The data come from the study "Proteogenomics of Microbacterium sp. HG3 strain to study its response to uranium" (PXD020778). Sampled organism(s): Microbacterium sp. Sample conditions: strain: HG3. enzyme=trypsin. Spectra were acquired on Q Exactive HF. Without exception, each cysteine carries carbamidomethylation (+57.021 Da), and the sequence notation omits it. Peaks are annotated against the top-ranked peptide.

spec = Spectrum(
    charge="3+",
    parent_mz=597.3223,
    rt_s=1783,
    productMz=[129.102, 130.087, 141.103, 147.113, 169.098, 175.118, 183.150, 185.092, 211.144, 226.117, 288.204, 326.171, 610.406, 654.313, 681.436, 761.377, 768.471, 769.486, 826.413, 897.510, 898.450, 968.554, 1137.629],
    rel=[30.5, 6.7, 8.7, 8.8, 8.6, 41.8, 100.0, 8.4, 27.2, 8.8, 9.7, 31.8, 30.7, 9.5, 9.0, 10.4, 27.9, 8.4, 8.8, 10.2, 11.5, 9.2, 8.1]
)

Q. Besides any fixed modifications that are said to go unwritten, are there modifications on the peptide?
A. None.

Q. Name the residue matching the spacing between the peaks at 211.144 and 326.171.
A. The separation is 115.027, consistent with aspartate (D) at residue mass 115.027.

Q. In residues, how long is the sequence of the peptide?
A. A total of 18 residues.

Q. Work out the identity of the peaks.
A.
y(1) 147.113
y(5) 610.406
y(6) 681.436
y(7) 768.471
y(8) 897.510
y(9) 968.554
b(2) 211.144
b(3) 326.171
b(7) 654.313
y(1)-H2O 129.102
y(1)-NH3 130.087
a(2) 183.150
internal PA-CO 141.103
internal PA 169.098
internal PS 185.092
internal GPA 226.117

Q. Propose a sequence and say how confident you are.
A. PIDPSSGPAAESAPRPLK, secure, 99%

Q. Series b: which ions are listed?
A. b2, b3 and b7.

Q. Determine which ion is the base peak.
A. The annotation at m/z 183.150 is a(2), which stands for the first 2 residues (PI), charge 1+, minus CO.

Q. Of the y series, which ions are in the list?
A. y1, y5, y6, y7, y8 and y9.

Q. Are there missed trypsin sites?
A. No site was missed.